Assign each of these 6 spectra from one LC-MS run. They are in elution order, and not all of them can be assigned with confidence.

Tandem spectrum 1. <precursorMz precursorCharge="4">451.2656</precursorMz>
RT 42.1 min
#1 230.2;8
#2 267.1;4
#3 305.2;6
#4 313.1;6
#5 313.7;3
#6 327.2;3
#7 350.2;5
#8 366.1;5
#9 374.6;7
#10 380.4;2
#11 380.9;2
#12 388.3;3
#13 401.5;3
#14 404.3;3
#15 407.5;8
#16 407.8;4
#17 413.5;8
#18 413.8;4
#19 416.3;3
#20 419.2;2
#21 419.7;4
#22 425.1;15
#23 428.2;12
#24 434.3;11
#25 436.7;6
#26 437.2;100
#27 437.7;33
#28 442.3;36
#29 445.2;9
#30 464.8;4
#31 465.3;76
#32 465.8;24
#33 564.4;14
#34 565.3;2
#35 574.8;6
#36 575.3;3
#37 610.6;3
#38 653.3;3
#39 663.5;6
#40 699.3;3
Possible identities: {"[TMTpro]-EHWDGPIVLK[TMTpro]": 0.80, "other": 0.20}
Identified fragments: 564.4: y2, 663.5: y3, 437.7: y5 2+, 434.3: b1, 465.3: b5 2+, 565.3: y2 13C

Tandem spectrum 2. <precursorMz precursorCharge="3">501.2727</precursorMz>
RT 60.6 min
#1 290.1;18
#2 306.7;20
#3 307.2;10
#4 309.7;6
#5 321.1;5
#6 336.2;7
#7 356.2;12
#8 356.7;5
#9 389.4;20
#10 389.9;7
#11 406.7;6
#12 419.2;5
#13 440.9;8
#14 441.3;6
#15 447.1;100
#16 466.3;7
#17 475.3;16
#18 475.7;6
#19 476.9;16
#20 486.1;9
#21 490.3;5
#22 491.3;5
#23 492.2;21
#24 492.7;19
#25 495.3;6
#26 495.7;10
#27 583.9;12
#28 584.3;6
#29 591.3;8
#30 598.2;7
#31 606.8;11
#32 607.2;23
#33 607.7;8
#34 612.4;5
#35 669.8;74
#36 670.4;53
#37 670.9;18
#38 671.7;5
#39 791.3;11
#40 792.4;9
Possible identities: {"[TMTpro]-AVHVTVWDDR": 0.50, "other": 0.50}
Identified fragments: 290.1: y2, 591.3: y4, 791.3: y6, 475.3: b2, 612.4: b3, 306.7: b3 2+, 356.2: b4 2+, 406.7: b5 2+, 607.2: b8 2+, 584.3: a3, 447.1: a2 or b6-H2O 2+

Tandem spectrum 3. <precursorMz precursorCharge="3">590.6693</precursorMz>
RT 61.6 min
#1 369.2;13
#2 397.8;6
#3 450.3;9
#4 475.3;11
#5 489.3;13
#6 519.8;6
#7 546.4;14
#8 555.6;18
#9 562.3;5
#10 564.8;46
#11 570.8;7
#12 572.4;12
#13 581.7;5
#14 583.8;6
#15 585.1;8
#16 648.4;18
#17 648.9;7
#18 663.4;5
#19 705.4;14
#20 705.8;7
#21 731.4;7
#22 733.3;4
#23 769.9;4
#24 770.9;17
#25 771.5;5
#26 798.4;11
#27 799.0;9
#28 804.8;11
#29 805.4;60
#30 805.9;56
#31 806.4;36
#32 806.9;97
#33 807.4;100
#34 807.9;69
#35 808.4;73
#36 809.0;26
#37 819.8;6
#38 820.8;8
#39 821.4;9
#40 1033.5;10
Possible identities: {"[TMTpro]-K[TMTpro]GPFQENWR": 0.90}
Backbone bonds with an ion: 7 of 8
Identified fragments: 475.3: y3, 1033.5: y8, 369.2: b1 2+, 397.8: b2 2+, 519.8: b4 2+, 583.8: b5 2+, 648.4: b6 2+, 705.4: b7 2+, 798.4: b8 2+

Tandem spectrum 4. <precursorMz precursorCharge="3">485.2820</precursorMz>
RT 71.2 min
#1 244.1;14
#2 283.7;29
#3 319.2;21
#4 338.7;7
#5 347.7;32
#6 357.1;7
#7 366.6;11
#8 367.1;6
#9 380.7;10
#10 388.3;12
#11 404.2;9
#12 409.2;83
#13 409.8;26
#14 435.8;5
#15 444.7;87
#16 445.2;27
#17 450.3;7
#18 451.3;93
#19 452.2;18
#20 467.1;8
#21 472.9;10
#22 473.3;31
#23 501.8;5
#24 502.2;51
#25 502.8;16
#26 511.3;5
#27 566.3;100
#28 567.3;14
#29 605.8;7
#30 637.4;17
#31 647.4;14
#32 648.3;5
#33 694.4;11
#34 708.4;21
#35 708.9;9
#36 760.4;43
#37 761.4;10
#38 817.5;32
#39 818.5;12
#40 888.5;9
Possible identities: {"[TMTpro]-EIFHGDK[TMTpro]": 0.30, "other": 0.70}
Identified fragments: 451.3: y1, 566.3: y2, 283.7: y2 2+, 760.4: y4, 380.7: y4 2+, 511.3: y6 2+, 694.4: b3, 347.7: b3 2+, 888.5: b5, 444.7: b5 2+, 502.2: b6 2+, 501.8: y6-H2O 2+, 435.8: b5-H2O 2+, 452.2: y1 13C, 567.3: y2 13C, 761.4: y4 13C

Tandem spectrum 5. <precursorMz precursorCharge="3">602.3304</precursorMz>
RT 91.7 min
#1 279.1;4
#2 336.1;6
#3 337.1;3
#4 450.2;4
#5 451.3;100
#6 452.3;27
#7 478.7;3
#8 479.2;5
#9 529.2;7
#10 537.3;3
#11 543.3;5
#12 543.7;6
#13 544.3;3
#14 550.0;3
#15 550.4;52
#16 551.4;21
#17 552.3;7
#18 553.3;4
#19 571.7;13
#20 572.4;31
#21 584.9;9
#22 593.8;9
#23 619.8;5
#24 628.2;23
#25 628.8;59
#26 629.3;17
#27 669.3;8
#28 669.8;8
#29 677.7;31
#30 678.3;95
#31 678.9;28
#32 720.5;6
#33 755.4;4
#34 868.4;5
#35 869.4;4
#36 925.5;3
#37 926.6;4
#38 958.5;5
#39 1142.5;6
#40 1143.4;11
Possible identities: unassigned

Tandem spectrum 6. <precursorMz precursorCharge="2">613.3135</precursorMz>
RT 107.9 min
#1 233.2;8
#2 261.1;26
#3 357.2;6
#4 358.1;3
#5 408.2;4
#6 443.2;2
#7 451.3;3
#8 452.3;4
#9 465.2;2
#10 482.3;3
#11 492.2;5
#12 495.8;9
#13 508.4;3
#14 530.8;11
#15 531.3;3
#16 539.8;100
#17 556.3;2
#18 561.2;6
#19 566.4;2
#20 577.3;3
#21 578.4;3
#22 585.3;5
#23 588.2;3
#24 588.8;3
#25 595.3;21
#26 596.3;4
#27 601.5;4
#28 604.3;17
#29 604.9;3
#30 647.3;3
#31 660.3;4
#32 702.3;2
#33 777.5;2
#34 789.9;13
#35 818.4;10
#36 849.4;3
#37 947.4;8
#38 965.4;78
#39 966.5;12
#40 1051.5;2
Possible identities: no peptide assigned

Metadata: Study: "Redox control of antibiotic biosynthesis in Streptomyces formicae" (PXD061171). The sample comes from Streptomyces formicae. For digestion, trypsin was used. The measurements used Orbitrap Eclipse as the mass spectrometer and CID for fragmentation. Fragments were measured at unit resolution, so match them within 0.5 m/z.